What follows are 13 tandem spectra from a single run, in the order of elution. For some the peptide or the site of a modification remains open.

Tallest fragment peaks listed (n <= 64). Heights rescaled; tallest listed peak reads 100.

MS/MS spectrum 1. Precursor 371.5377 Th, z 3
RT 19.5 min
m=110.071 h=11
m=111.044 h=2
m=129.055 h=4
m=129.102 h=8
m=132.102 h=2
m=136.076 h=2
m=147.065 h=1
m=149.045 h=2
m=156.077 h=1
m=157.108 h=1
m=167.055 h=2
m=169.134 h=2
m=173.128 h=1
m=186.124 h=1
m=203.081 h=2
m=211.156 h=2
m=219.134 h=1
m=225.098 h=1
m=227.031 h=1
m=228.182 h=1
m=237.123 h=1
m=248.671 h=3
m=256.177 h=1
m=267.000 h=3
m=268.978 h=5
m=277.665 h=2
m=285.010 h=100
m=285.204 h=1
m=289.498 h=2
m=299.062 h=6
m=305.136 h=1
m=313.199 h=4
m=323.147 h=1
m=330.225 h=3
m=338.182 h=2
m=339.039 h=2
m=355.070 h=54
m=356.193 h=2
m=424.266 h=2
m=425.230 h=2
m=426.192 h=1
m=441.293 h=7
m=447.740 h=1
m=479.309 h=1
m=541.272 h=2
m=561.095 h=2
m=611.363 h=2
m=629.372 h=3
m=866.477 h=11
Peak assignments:
* 132.102 = y1
* 219.134 = y2
* 356.193 = y3
* 541.272 = y5
* 256.177 = b2
* 313.199 = b3
* 441.293 = b4
* 447.740 = b8++
* 338.182 = y3-H2O
* 424.266 = b4-NH3
* 277.665 = b5-H2O++
* 228.182 = a2
* 285.204 = a3
* 110.071 = immonium H
Ranked matches:
  RVGKMGQHSL (90%)
Backbone bonds with an ion: 7 of 9

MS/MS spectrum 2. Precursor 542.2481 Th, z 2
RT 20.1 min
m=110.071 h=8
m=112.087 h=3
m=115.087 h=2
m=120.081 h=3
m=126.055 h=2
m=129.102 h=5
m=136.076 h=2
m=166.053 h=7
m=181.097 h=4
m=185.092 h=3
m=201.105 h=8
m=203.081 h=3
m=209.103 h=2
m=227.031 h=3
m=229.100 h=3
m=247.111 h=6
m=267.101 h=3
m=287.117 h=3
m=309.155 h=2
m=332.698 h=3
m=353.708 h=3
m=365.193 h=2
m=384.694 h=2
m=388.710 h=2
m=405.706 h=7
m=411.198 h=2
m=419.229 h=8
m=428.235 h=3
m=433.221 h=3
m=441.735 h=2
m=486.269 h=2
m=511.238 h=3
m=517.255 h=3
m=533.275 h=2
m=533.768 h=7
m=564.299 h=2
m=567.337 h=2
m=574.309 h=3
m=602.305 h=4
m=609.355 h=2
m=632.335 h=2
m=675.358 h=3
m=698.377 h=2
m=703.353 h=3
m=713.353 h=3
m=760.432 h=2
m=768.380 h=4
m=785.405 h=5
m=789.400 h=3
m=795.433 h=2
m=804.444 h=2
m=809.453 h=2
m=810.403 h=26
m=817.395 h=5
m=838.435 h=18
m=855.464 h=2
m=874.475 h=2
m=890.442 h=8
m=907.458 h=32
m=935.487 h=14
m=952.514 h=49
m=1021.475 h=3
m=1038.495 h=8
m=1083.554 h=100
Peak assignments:
* 166.053 = y1
* 267.101 = y2
* 602.305 = b6
* 703.353 = b7
* 817.395 = b8
* 574.309 = a6
* 675.358 = a7
* 789.400 = a8
* 112.087 = immonium R-NH3
* 120.081 = immonium F
Ranked matches:
  RPGSGFTNTM[+15.9949] (90%)
Backbone bonds with an ion: 4 of 9

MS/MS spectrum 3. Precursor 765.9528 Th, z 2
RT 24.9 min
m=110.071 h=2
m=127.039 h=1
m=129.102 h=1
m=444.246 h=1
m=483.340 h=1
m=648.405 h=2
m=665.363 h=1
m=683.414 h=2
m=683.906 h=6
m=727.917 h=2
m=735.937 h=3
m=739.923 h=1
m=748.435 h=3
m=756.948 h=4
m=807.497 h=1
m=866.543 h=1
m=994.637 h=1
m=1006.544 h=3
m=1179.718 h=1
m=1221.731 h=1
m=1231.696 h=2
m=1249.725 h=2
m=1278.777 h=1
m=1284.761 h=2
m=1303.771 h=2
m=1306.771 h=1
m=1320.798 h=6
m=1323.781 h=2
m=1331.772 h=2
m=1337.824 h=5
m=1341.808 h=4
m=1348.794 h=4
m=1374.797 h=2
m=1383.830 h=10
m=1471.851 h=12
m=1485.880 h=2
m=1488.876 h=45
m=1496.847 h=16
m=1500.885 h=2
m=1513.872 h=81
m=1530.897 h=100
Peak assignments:
* 665.363 = y7
* 1006.544 = y10
* 1374.797 = y13
* 866.543 = b7
* 994.637 = b8
* 1179.718 = b11
* 683.414 = b13++
* 1249.725 = b12-NH3
* 1348.794 = b13-NH3
* 756.948 = precursor-H2O++
* 1530.897 = precursor
Ranked matches:
  RVIRGQRKGAGSVF (90%)
Backbone bonds with an ion: 6 of 13

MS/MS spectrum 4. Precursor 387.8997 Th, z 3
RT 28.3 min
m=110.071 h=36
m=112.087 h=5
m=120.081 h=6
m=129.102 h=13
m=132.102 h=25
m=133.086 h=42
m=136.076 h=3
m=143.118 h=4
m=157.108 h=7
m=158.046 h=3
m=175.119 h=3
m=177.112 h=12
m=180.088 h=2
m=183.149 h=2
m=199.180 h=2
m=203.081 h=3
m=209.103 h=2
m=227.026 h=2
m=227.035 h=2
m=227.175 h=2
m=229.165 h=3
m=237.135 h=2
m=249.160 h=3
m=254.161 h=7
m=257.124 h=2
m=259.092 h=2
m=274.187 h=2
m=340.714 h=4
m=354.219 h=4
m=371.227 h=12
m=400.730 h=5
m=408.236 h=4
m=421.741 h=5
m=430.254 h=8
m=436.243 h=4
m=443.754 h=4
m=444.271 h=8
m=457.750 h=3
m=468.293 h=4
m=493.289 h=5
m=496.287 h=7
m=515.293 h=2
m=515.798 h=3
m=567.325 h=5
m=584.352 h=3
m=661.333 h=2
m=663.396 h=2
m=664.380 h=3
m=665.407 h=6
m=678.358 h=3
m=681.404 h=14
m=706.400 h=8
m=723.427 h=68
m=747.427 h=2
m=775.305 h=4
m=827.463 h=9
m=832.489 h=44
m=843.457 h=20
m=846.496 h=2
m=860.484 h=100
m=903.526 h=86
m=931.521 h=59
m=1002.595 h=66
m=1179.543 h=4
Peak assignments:
* 132.102 = y1
* 254.161 = b2
* 496.287 = b4
* 567.325 = b5
* 723.427 = b6
* 860.484 = b7
* 931.521 = b8
* 515.798 = b9++
* 237.135 = b2-NH3
* 175.119 = b3-H2O++
* 706.400 = b6-NH3
* 843.457 = b7-NH3
* 421.741 = b7-H2O++
* 457.750 = b8-NH3++
* 468.293 = a4
* 832.489 = a7
* 903.526 = a8
* 209.103 = int HA
* 436.243 = int ARHA
* 110.071 = immonium H
* 112.087 = immonium R-NH3
Ranked matches:
  RPLEARHAVL (99%)
Backbone bonds with an ion: 7 of 9

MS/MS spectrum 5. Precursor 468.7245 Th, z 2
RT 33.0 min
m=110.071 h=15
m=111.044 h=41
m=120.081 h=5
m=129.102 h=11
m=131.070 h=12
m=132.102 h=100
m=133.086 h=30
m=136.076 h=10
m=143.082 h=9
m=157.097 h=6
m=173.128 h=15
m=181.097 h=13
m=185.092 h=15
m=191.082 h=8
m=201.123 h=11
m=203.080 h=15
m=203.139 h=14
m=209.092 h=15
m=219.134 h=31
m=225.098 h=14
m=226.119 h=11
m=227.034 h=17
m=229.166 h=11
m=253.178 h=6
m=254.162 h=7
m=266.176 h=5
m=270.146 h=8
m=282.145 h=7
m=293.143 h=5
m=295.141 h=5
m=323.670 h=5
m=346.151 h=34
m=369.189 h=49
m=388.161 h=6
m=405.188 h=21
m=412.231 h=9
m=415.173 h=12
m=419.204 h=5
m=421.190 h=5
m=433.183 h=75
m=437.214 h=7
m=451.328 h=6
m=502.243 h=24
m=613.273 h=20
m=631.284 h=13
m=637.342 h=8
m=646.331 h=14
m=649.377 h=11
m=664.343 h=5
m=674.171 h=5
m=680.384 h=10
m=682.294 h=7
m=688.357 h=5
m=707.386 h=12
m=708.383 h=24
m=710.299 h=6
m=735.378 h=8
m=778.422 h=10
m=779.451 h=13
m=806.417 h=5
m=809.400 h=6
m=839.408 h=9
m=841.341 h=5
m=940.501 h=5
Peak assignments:
* 132.102 = y1
* 219.134 = y2
* 209.092 = b2
* 346.151 = b3
* 433.183 = b4
* 631.284 = b6
* 201.123 = y2-H2O
* 191.082 = b2-H2O
* 415.173 = b4-H2O
* 613.273 = b6-H2O
* 181.097 = a2
* 405.188 = a4
* 419.204 = int PHSP
* 110.071 = immonium H
Ranked matches:
  [-17.0265]-QPHSPTSSL (98%)
Backbone bonds with an ion: 6 of 8

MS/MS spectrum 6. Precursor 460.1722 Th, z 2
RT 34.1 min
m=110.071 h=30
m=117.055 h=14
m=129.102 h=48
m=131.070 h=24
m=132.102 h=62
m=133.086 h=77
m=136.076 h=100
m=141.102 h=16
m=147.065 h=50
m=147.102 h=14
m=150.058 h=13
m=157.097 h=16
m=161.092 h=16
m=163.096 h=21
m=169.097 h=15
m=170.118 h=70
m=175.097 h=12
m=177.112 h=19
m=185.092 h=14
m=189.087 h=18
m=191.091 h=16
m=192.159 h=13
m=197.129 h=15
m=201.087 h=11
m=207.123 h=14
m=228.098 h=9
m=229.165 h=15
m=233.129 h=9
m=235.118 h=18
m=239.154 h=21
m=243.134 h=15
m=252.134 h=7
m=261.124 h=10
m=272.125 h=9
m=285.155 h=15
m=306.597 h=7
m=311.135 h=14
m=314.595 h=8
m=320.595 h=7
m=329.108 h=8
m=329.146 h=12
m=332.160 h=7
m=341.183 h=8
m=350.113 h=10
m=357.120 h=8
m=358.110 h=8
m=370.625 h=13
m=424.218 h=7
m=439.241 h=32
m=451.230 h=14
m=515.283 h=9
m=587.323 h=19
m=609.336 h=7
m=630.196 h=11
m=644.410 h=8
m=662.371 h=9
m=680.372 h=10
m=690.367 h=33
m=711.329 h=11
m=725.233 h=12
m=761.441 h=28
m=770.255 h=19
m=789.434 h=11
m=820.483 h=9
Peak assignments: no ion series assigned
Ranked matches: unidentified

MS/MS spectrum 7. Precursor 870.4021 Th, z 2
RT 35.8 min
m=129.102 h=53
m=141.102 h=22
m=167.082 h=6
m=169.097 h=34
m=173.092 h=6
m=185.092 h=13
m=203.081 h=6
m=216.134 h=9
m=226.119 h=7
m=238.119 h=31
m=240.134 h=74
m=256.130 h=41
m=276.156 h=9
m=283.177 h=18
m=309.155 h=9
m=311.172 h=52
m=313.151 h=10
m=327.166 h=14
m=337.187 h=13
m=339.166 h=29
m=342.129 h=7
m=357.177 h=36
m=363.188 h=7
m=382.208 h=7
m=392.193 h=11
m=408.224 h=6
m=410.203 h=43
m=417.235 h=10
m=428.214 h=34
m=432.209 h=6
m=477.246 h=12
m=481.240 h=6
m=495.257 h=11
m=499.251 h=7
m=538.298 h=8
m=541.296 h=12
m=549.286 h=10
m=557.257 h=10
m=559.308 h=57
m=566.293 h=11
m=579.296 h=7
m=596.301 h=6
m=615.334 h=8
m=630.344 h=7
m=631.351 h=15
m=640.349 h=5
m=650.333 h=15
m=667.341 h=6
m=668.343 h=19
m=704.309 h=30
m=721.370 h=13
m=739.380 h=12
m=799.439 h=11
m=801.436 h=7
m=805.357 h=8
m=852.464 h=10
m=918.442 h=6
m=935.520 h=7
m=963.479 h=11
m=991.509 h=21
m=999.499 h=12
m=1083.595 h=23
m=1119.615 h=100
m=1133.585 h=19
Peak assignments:
* 276.156 = y2
* 363.188 = y3
* 704.309 = y6
* 805.357 = y7
* 918.442 = y8
* 432.209 = b4
* 313.151 = b3-H2O
Ranked matches:
  DSKTFDQLTPDESKE (90%)
Backbone bonds with an ion: 6 of 14

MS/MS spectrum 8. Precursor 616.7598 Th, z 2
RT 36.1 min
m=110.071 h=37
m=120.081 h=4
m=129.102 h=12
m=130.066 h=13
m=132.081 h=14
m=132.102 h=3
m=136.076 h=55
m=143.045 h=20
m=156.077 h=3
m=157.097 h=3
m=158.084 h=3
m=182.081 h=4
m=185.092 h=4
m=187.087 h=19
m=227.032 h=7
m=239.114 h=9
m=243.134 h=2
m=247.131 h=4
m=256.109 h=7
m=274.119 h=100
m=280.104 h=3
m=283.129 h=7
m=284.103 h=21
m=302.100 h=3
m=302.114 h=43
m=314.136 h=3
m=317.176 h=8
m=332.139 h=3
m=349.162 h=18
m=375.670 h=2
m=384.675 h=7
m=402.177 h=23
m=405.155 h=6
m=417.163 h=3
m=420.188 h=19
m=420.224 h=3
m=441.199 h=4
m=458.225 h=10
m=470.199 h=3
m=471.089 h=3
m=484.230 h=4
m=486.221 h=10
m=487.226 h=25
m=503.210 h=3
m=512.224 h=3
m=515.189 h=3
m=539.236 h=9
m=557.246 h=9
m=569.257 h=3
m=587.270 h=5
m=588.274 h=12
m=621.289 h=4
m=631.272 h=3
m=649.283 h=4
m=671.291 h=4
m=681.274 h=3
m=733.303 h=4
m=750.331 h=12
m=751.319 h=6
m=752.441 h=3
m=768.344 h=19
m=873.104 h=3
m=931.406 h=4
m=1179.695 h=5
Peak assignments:
* 182.081 = y1
* 283.129 = y2
* 420.188 = y3
* 557.246 = y4
* 671.291 = y5
* 768.344 = y6
* 384.675 = y6++
* 931.406 = y7
* 302.114 = b2
* 402.177 = y3-H2O
* 539.236 = y4-H2O
* 750.331 = y6-H2O
* 751.319 = y6-NH3
* 375.670 = y6-H2O++
* 284.103 = b2-H2O
* 274.119 = a2
* 239.114 = int HT
* 349.162 = int PNH
* 486.221 = int PNHH
* 512.224 = int YPNH
* 587.270 = int PNHHT
* 110.071 = immonium H
* 136.076 = immonium Y
Ranked matches:
  DWYPNHHTY (99%)
Backbone bonds with an ion: 7 of 8

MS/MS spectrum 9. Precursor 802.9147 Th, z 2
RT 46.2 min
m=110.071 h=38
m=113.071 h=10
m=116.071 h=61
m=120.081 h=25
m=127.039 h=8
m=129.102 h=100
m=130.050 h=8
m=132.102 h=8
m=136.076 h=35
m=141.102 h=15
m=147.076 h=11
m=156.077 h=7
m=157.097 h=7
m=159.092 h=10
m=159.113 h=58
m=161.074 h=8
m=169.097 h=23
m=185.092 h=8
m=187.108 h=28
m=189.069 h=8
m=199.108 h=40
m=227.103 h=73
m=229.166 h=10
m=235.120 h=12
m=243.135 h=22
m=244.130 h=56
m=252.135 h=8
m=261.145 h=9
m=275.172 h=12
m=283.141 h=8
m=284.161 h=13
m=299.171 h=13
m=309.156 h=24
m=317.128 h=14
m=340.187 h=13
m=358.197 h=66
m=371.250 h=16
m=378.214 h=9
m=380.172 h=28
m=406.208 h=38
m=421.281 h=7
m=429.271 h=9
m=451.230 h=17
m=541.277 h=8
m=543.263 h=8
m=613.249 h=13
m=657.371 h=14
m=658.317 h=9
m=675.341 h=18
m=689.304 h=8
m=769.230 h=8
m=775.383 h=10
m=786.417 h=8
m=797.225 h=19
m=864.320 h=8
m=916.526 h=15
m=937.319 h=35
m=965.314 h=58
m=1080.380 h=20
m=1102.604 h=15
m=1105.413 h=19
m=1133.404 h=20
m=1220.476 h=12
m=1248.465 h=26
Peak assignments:
* 147.076 = y1
* 275.172 = y2
* 675.341 = y6
* 916.526 = y8
* 1102.604 = y9
* 187.108 = b2
* 244.130 = b3
* 689.304 = b6
* 130.050 = y1-NH3
* 658.317 = y6-NH3
* 786.417 = y7-NH3
* 169.097 = b2-H2O
* 159.113 = a2
* 317.128 = int GMQ
* 159.092 = immonium W
Ranked matches:
  SVGMQWLKTQGNKQ (99%)
Backbone bonds with an ion: 7 of 13

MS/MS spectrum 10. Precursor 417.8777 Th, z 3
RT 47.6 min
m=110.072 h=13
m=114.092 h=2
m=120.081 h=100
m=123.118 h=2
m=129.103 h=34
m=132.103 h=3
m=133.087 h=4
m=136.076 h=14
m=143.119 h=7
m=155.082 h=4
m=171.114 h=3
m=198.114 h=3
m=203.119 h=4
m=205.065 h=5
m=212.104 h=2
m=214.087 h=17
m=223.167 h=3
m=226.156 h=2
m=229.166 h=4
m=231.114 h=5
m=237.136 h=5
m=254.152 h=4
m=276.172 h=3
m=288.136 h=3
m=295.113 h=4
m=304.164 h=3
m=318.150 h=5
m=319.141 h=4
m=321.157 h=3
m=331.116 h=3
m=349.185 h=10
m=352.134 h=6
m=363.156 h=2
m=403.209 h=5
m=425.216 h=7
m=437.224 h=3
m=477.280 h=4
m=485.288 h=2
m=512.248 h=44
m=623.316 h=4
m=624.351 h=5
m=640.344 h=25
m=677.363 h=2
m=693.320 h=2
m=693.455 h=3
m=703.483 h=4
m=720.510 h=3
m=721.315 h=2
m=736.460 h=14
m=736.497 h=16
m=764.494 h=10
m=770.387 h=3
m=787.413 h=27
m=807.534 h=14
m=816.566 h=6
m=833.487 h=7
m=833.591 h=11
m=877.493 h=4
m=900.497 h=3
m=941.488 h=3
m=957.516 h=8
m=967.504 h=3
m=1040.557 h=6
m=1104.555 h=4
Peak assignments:
* 425.216 = y3
* 512.248 = y4
* 640.344 = y5
* 787.413 = y6
* 900.497 = y7
* 957.516 = y8
* 1104.555 = y9
* 295.113 = b2
* 352.134 = b3
* 321.157 = y2-NH3
* 623.316 = y5-NH3
* 770.387 = y6-NH3
* 1040.557 = y9-CH4SO
* 231.114 = b2-CH4SO
* 288.136 = b3-CH4SO
* 143.119 = int GL-CO
* 171.114 = int GL
* 205.065 = int M[+15.9949]G
* 276.172 = int FK
* 318.150 = int M[+15.9949]GL
* 120.081 = immonium F
* 136.076 = immonium Y
Ranked matches:
  FM[+15.9949]GLFKSSRY (99%)
Backbone bonds with an ion: 7 of 9

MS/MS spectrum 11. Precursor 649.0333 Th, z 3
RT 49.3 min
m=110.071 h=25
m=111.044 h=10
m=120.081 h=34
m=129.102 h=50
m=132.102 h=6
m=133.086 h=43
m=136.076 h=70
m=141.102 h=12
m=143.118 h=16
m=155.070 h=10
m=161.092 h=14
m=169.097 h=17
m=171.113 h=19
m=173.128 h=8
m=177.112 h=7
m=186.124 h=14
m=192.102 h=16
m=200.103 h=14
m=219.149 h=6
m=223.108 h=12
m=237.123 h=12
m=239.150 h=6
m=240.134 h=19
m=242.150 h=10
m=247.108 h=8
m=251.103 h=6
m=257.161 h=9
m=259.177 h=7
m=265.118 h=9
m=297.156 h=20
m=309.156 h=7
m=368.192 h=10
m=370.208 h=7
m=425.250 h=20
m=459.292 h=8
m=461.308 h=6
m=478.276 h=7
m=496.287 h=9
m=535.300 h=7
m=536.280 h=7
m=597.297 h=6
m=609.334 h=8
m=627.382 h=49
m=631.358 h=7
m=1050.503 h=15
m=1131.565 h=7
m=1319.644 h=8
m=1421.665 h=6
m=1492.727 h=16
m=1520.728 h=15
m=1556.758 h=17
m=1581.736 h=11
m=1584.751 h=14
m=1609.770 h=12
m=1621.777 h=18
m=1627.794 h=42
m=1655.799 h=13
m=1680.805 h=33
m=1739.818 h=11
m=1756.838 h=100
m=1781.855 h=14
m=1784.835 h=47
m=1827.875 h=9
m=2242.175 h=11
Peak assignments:
* 132.102 = y1
* 459.292 = y5
* 627.382 = y7
* 171.113 = b2
* 242.150 = b3
* 370.208 = b4
* 609.334 = b7
* 143.118 = a2
Ranked matches:
  GLAQPAAPAQASAAIPAAGKAL (90%)
Backbone bonds with an ion: 7 of 21

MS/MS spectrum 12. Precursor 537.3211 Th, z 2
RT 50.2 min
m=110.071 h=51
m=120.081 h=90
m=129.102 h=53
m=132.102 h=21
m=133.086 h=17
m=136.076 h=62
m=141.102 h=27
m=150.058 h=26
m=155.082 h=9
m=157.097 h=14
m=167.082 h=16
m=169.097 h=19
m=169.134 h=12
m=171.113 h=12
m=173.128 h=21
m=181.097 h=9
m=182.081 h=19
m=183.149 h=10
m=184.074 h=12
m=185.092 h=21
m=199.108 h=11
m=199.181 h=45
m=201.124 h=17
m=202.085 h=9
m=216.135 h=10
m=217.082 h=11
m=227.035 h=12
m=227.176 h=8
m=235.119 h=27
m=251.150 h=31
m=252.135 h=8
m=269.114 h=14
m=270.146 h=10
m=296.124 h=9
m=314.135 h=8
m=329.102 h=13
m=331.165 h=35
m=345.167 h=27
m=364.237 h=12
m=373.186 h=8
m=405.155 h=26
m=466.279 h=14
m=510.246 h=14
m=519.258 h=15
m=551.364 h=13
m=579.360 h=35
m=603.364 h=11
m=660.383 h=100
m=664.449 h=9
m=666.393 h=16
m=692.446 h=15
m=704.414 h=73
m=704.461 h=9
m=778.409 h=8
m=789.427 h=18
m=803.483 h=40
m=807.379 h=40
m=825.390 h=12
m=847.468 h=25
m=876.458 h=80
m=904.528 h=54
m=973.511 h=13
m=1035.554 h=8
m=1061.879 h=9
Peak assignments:
* 182.081 = y1
* 269.114 = y2
* 519.258 = y4
* 847.468 = y7
* 227.176 = b2
* 692.446 = b6
* 199.181 = a2
* 664.449 = a6
* 110.071 = immonium H
* 136.076 = immonium Y
Ranked matches:
  LLSKLHLSY (90%)
Backbone bonds with an ion: 5 of 8
Another precursor seems to contribute: APTVTMVRVV (2+), giving b2 169.097, b3 270.146, y5 603.364, y6 704.414, y7 803.483, y8 904.528

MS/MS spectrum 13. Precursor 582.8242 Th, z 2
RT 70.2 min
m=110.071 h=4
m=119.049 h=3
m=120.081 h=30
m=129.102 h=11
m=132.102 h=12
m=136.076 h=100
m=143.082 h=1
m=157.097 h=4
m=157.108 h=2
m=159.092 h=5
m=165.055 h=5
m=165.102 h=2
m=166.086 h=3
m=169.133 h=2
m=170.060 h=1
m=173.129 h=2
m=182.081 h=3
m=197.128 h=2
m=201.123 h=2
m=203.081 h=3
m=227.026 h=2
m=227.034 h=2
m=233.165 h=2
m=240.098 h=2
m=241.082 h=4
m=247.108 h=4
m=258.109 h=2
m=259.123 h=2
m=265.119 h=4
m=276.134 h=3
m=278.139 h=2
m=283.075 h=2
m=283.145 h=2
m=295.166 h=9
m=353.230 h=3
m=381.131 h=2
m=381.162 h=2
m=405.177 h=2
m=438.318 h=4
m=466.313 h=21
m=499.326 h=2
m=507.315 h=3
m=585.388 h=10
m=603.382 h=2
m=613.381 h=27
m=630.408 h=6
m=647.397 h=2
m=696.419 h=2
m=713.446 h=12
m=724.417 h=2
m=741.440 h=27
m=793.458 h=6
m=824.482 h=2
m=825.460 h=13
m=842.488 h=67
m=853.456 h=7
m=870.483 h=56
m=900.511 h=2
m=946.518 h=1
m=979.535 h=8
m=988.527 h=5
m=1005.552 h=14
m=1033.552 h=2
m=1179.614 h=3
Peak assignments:
* 132.102 = y1
* 295.166 = y2
* 353.230 = b3
* 466.313 = b4
* 613.381 = b5
* 741.440 = b6
* 870.483 = b7
* 1033.552 = b8
* 724.417 = b6-NH3
* 853.456 = b7-NH3
* 438.318 = a4
* 585.388 = a5
* 713.446 = a6
* 842.488 = a7
* 1005.552 = a8
* 169.133 = int PV-CO
* 197.128 = int PV
* 240.098 = int QE-H2O
* 258.109 = int QE
* 276.134 = int FQ
* 405.177 = int FQE
* 120.081 = immonium F
* 136.076 = immonium Y
Ranked matches:
  RPVLFQEYL (95%)
Backbone bonds with an ion: 6 of 8

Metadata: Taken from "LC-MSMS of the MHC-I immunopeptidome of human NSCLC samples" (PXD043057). Organism of origin: Homo sapiens. The sample: material: lung tumor tissue; clinical group: non-small cell lung carcinoma; extract: MHC class I immunoprecipitation (W6/32), eluted peptides. These peptides were analyzed without prior protease digestion. Instrument | orbitrap.